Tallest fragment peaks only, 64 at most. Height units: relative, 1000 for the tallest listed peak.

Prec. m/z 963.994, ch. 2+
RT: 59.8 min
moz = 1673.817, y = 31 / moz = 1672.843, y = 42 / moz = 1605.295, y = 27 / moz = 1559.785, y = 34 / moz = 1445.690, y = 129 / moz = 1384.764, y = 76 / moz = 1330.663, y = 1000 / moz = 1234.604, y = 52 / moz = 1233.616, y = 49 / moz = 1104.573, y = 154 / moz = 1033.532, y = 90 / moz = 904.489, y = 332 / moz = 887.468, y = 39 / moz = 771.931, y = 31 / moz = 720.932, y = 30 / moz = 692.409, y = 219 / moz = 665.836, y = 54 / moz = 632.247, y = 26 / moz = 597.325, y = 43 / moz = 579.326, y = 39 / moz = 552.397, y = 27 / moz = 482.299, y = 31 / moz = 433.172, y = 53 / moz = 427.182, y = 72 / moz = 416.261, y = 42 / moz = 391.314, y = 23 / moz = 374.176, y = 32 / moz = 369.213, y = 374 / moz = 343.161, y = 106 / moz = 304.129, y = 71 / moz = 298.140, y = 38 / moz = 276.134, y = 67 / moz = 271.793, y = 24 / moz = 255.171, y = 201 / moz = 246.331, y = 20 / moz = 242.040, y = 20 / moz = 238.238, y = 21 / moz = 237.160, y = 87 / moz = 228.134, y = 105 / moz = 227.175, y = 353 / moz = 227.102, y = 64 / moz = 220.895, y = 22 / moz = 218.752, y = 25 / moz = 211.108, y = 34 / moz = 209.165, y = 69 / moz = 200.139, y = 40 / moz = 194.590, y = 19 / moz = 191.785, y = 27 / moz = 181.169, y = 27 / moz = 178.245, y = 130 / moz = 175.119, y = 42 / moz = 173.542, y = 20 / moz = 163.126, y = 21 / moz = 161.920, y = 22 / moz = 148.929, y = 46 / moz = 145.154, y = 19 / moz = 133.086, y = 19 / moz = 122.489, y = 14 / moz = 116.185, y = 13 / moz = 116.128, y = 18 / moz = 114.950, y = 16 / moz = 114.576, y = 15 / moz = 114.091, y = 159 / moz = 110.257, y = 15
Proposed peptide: [+42.0106]-VINLDPEAEPDIYGAIR [0.85]
Mods: acetylation on the N-terminus
Molecular formula: C86H135N21O29
Monoisotopic mass: 1925.9735 Da
Intensity explained: 75%
Protein match: Phosphoenolpyruvate carboxykinase (ATP) (pckA, A0A2D3L7E1)
Position in protein: 286-302
Species: Prevotella intermedia
Observed mass: 1925.973 Da
Peak identities: a1 = 114.091; y1 = 175.119; int. IN-CO = 200.139; int. PE = 227.102; a2 = 227.175; int. IN = 228.134; b2-H2O = 237.160; b2 = 255.171; int. PEA = 298.140; int. NLD = 343.161; b3 = 369.213; y4 = 416.261; int. PEAE = 427.182; b4 = 482.299; y5 = 579.326; b5 = 597.325; y12++ = 665.836; y6 = 692.409; y8-NH3 = 887.468; y8 = 904.489; y9 = 1033.532; y10 = 1104.573; y11 = 1233.616; y12 = 1330.663; y13 = 1445.690

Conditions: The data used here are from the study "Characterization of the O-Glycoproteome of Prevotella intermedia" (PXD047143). The sample material stems from Prevotella intermedia ATCC 25611 = DSM 20706. Conditions of this sample: strain: ATCC 25611. The protease here was trypsin. The instrument used was Orbitrap Fusion Lumos.